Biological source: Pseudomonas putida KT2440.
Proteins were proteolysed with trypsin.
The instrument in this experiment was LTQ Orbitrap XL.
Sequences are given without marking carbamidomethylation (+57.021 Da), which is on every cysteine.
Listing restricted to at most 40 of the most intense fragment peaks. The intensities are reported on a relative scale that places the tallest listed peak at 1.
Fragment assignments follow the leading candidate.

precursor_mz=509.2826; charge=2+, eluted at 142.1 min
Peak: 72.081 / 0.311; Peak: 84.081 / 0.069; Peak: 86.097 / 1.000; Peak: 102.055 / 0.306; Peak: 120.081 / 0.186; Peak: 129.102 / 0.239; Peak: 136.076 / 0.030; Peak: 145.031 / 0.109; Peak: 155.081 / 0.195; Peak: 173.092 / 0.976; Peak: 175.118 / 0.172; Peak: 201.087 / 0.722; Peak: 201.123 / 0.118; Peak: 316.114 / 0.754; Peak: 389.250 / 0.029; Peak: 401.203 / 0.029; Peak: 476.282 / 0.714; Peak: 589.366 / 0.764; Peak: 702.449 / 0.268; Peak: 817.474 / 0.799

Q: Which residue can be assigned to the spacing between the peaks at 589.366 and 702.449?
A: With a residue mass of 113.084, leucine or isoleucine (L/I) matches the gap of 113.083.

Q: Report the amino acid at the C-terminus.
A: The residue is arginine (R).

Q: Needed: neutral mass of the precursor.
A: 1016.551 Da, from (m/z − 1.00728) × 2.

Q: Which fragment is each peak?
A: 175.118 is y1 +R | 389.250 is y3 +TL | 476.282 is y4 +S | 589.366 is y5 +L | 702.449 is y6 +L | 817.474 is y7 +D | 201.087 is b2 +AE | 316.114 is b3 +D | 173.092 is a2 | 201.123 is internal-LS | 86.097 is immonium L/I | 102.055 is immonium E

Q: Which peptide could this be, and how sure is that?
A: AEDLLSTLR
Estimated confidence: confident

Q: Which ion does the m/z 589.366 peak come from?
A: The peak at m/z 589.366 is assigned to y5, which represents the last 5 residues (LSTLR), charge 1+.